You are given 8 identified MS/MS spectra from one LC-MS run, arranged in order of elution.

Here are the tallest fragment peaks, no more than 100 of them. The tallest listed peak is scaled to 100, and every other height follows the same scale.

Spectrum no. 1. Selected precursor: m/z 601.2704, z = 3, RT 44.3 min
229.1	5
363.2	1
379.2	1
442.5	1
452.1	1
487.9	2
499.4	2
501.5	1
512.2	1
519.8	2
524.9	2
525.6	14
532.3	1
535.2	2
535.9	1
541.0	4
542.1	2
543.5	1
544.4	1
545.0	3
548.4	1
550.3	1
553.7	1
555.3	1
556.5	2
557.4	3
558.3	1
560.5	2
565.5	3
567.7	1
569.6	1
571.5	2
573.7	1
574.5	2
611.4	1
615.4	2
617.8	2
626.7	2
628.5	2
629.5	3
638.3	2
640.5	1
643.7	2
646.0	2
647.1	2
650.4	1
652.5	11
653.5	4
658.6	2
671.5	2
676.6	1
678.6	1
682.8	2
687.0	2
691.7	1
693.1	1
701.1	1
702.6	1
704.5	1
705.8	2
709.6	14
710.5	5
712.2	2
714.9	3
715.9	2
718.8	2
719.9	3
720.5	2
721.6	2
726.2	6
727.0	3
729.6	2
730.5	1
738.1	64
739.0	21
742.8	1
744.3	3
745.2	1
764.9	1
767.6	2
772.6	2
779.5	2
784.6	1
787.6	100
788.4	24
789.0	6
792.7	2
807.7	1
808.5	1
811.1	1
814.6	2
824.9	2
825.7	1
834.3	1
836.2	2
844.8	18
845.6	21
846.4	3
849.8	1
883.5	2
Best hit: LDVGNFSWGSECCTRK - 0.90
Source protein: Small ribosomal subunit protein eS8 (RPS8, P62241)
Protein positions: 60-75
Measured neutral mass: 1800.789 Da
Ions assigned: 229.1 = b2, 499.4 = b5, 525.6 = y14+++, 535.2 = y9++, 652.5 = y11++, 709.6 = y12++, 738.1 = y13++, 787.6 = y14++, 844.8 = y15++

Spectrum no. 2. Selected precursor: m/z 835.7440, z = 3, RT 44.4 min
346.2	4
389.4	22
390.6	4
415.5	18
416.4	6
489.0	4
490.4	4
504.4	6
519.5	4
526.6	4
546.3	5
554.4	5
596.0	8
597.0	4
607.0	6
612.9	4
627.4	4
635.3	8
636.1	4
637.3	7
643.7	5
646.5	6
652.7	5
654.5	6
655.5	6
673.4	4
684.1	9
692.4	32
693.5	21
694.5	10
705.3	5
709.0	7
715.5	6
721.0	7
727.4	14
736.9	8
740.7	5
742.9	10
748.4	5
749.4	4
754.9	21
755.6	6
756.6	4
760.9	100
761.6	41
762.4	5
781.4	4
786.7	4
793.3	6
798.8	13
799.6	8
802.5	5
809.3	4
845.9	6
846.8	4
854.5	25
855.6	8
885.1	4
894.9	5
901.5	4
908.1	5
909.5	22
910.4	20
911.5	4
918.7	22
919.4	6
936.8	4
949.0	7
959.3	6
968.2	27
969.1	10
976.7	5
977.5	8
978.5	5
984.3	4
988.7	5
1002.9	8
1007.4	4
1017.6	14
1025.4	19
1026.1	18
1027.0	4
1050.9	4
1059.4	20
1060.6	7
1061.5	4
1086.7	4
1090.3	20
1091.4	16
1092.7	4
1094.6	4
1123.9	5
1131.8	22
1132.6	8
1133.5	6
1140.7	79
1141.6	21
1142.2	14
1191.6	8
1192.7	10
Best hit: LITEDVQGKNCLTNFHGMDLTR - 0.90
Source protein: Small ribosomal subunit protein eS1 (RPS3A, P61247)
Protein positions: 86-107
Measured neutral mass: 2504.210 Da
Ions assigned: 389.4 = y3, 390.6 = y3 isotope, 415.5 = y7++, 504.4 = y4, 635.3 = y5, 636.1 = y5 isotope, 684.1 = y18+++, 692.4 = y6, 761.6 = y13++, 976.7 = y8, 1025.4 = y18++, 1059.4 = b19++, 1191.6 = y10

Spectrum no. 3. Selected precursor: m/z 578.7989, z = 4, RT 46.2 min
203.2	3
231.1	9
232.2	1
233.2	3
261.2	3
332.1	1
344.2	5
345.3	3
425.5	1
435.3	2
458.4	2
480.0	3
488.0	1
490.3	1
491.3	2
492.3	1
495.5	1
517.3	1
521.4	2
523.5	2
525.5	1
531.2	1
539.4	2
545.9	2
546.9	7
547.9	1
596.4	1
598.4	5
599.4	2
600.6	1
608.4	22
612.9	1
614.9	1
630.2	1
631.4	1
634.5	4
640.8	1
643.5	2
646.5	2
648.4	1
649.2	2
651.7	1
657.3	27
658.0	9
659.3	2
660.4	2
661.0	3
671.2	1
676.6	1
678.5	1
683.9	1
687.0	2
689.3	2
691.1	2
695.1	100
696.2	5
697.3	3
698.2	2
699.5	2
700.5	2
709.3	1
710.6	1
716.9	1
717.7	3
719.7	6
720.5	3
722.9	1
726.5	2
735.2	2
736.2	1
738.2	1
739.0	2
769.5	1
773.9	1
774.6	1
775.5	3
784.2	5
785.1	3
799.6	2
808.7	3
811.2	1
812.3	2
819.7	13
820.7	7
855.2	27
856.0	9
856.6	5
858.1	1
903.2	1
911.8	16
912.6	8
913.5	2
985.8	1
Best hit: TELFIAAEGIHTGQFVYCGKK - 0.90
Source protein: Large ribosomal subunit protein uL2 (RPL8, P62917)
Protein positions: 73-93
Measured neutral mass: 2311.166 Da
Ions assigned: 203.2 = a2, 231.1 = b2, 344.2 = b3, 598.4 = y5, 608.4 = y17+++, 634.5 = y11++, 657.3 = y18+++ or b6-H2O, 691.1 = y12++, 695.1 = y19+++, 719.7 = y13++, 784.2 = y14++, 808.7 = b15++, 819.7 = y15++, 855.2 = y16++, 911.8 = y17++

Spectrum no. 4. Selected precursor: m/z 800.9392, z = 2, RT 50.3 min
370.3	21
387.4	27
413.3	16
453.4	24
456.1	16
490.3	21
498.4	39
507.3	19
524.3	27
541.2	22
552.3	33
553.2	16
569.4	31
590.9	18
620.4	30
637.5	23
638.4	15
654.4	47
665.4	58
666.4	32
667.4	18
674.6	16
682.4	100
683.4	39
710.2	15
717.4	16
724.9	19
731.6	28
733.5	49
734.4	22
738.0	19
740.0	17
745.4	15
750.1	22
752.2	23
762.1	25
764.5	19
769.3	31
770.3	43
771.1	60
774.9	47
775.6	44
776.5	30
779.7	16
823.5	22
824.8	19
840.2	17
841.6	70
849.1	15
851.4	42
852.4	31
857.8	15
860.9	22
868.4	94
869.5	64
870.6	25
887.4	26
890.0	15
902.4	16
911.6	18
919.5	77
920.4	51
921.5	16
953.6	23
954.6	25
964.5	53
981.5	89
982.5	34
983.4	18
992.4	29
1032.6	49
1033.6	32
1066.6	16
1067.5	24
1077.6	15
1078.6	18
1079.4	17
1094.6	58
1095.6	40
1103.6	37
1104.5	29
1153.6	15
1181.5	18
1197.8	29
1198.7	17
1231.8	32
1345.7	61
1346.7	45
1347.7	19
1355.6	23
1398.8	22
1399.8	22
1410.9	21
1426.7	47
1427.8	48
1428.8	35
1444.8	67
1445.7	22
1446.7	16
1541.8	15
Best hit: RVNQAIWLLCTGAR - 0.90
Source protein: Small ribosomal subunit protein uS7 (RPS5, P46782)
Protein positions: 146-159
Measured neutral mass: 1599.864 Da
Ions assigned: 370.3 = b3, 498.4 = b4, 507.3 = y5, 541.2 = a5, 552.3 = b5-NH3 or y10++, 569.4 = b5, 620.4 = y6, 654.4 = a6, 665.4 = b6-NH3, 666.4 = b6-NH3 isotope, 682.4 = b6, 683.4 = b6 isotope, 733.5 = y7, 734.4 = y7 isotope, 868.4 = b7, 869.5 = b7 isotope, 902.4 = y8-NH3, 919.5 = y8, 920.4 = y8 isotope, 953.6 = a8, 981.5 = b8, 982.5 = b8 isotope, 1032.6 = y9, 1033.6 = y9 isotope, 1066.6 = a9, 1077.6 = b9-NH3, 1094.6 = b9, 1095.6 = b9 isotope, 1103.6 = y10, 1104.5 = y10 isotope, 1197.8 = b10, 1198.7 = b10 isotope, 1231.8 = y11, 1345.7 = y12, 1346.7 = y12 isotope, 1355.6 = b12, 1426.7 = b13, 1444.8 = y13, 1445.7 = y13 isotope

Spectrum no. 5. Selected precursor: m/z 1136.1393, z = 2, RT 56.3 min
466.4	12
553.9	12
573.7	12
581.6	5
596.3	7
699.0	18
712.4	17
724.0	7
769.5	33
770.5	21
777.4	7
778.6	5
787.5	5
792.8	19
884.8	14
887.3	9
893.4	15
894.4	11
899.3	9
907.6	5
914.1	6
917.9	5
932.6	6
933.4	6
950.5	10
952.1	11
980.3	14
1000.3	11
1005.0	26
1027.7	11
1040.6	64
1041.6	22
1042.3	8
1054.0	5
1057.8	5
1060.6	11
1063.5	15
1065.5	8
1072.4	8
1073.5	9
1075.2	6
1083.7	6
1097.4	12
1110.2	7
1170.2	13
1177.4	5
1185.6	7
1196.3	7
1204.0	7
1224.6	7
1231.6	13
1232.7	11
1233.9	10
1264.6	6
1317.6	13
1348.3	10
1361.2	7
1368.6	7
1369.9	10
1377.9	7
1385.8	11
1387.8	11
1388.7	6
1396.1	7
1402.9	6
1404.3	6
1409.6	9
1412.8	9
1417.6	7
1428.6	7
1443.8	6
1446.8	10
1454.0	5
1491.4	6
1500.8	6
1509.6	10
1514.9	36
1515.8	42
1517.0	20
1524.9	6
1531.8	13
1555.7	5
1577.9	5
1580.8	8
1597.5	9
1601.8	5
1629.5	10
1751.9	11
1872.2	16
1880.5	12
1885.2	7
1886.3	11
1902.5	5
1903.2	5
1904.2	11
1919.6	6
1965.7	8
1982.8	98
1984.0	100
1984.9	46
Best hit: EIKDILIQYDRTLLVADPR - 0.98
Backbone bonds with an ion: 7 of 18
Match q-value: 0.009
Source protein: Small ribosomal subunit protein uS9 (RPS16, P62249)
Protein positions: 107-125
Measured neutral mass: 2270.264 Da
Ions assigned: 712.4 = b6, 724.0 = y12++, 884.8 = y15-H2O++ or y8, 893.4 = y15++, 1040.6 = y9, 1041.6 = y9 isotope, 1231.6 = b10, 1232.7 = b10 isotope, 1387.8 = b11, 1388.7 = b11 isotope, 1428.6 = y12-H2O, 1446.8 = y12, 1601.8 = b13, 1885.2 = b16

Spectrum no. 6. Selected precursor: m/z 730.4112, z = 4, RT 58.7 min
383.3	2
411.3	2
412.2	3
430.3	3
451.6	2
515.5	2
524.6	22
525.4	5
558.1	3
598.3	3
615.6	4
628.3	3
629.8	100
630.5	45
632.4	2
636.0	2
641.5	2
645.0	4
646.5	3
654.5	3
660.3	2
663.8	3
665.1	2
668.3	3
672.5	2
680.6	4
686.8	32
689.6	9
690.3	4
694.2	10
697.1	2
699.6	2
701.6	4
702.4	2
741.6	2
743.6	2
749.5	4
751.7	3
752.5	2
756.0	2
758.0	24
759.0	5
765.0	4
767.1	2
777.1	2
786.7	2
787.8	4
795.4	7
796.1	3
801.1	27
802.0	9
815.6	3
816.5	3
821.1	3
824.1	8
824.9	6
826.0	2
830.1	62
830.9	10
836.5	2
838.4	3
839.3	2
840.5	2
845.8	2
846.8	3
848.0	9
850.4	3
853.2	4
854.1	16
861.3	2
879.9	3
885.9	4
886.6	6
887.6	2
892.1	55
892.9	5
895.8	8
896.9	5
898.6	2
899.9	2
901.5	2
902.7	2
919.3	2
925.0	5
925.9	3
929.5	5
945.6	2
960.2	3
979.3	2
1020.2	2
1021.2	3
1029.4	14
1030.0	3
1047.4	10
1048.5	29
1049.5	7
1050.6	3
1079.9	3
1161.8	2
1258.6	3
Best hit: SKFGANAILGVSLAVCKAGAVEKGVPLYR - 0.90
Source protein: Alpha-enolase (ENO1, P06733)
Protein positions: 104-132
Measured neutral mass: 2917.616 Da
Ions assigned: 629.8 = b13++, 694.2 = y13++, 830.1 = b17++, 1258.6 = b13

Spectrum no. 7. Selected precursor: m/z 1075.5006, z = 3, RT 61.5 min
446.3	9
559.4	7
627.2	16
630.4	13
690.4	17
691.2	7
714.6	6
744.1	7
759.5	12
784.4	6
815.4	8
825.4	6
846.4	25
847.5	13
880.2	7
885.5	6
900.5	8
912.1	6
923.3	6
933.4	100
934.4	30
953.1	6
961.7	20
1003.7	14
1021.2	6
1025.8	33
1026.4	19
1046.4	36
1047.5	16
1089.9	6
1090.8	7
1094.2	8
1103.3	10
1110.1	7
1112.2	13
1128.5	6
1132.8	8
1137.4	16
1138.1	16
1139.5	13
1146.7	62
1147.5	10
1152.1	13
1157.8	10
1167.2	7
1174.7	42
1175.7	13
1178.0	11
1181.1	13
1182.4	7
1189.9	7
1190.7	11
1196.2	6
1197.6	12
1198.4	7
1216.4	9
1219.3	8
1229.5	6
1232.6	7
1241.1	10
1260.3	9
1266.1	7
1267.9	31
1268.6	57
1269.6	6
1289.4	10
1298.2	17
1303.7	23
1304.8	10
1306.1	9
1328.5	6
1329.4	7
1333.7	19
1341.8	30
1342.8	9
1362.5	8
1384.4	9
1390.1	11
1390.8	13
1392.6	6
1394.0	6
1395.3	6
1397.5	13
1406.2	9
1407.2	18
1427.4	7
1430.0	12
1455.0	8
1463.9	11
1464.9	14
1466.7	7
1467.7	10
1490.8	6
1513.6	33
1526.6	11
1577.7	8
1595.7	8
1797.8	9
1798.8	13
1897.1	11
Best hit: AKVDEFPLCGHMVSDEYEQLSSEALEAAR - 0.90
Source protein: Large ribosomal subunit protein uL16 (RPL10, P27635)
Protein positions: 41-69
Measured neutral mass: 3223.480 Da
Ions assigned: 446.3 = y4, 559.4 = y5, 630.4 = y6, 690.4 = b6, 691.2 = b6 isotope, 714.6 = b13++, 759.5 = y7, 815.4 = b15++, 846.4 = y8, 847.5 = y8 isotope, 880.2 = b16++, 900.5 = b8, 933.4 = y9, 934.4 = y9 isotope, 961.7 = b17++, 1025.8 = b18++, 1046.4 = y10, 1047.5 = y10 isotope, 1089.9 = b19++, 1146.7 = b20++, 1174.7 = y11, 1175.7 = y11 isotope, 1181.1 = b21-H2O++, 1197.6 = b11, 1267.9 = y23++, 1298.2 = b23++, 1303.7 = y12, 1304.8 = y12 isotope, 1328.5 = b12, 1333.7 = b24++, 1341.8 = y24++, 1390.1 = b25++, 1406.2 = y25++, 1463.9 = y26++, 1466.7 = y13, 1513.6 = y27++, 1595.7 = y14, 1797.8 = y16, 1798.8 = y16 isotope

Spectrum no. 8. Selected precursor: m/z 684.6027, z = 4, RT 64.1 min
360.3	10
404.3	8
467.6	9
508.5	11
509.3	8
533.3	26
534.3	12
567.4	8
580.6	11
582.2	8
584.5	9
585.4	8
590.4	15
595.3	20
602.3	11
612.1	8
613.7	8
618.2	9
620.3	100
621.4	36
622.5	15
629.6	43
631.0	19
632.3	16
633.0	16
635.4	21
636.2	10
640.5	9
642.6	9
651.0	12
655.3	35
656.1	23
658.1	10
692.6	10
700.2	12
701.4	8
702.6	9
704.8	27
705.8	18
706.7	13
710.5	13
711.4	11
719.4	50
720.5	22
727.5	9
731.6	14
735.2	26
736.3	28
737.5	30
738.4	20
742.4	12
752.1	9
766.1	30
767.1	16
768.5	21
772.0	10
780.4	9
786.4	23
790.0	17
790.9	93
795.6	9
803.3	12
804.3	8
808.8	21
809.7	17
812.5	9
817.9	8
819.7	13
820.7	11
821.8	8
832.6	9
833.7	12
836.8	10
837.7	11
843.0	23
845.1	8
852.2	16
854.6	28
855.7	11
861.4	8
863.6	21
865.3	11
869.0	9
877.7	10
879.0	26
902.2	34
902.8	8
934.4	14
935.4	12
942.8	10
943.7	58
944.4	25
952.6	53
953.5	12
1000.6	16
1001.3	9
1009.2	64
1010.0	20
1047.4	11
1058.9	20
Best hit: RNQSFCPTVNLDKLWTLVSEQTR - 0.90
Source protein: Large ribosomal subunit protein uL15 (RPL27A, P46776)
Protein positions: 65-87
Measured neutral mass: 2734.382 Da
Ions assigned: 404.3 = y3, 533.3 = y4, 534.3 = y4 isotope, 620.3 = y5, 621.4 = y5 isotope, 631.0 = b11++, 701.4 = y6-H2O, 719.4 = y6, 720.5 = y6 isotope, 736.3 = b6, 832.6 = y7, 852.2 = y14++, 902.2 = b15++, 934.4 = b8, 1009.2 = b17++

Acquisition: organism=Homo sapiens. Sample conditions: material: cancer cells. Digestion was done with trypsin. Spectra were acquired by CID fragmentation; the instrument was LTQ Orbitrap Velos. The fragment scans are low resolution (about ±0.5 m/z).